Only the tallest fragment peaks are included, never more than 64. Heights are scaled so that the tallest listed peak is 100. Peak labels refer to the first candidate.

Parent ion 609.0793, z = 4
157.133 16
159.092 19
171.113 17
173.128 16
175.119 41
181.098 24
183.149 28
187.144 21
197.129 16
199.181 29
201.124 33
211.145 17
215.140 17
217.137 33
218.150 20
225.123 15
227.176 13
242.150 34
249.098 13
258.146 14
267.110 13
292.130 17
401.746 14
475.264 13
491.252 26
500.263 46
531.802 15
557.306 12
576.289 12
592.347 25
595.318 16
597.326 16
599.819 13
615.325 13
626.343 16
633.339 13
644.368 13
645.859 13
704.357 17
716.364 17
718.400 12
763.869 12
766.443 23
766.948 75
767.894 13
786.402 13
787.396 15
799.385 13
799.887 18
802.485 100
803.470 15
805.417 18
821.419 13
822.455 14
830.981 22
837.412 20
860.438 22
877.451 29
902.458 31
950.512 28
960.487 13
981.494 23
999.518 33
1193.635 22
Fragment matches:
y2 +AK 218.150
y5 +ETQ 576.289
y6 +Q 704.357
y7 +T 805.417
y8 +P 902.458
y9 +P 999.518
y9(2+) 500.263
b2 +LQ 242.150
y2-17 201.124
y7-18 787.396
y9-18 981.494
y9-18(2+) 491.252
b2-17 225.123
Assignment: LQALIDRHDKLMPPTQETQAK
P(correct): 0.90
Alternative assignments: none close
Monoisotopic mass: 2432.2846 Da | Explained intensity: 24% | Cleavages seen: 7 of 20 | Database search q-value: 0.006

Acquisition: Conditions of this sample: organism: Pseudodiploria strigosa; material: coral nubbin (tissue with skeleton). The protease used was trypsin. Acquired on Orbitrap Fusion Lumos.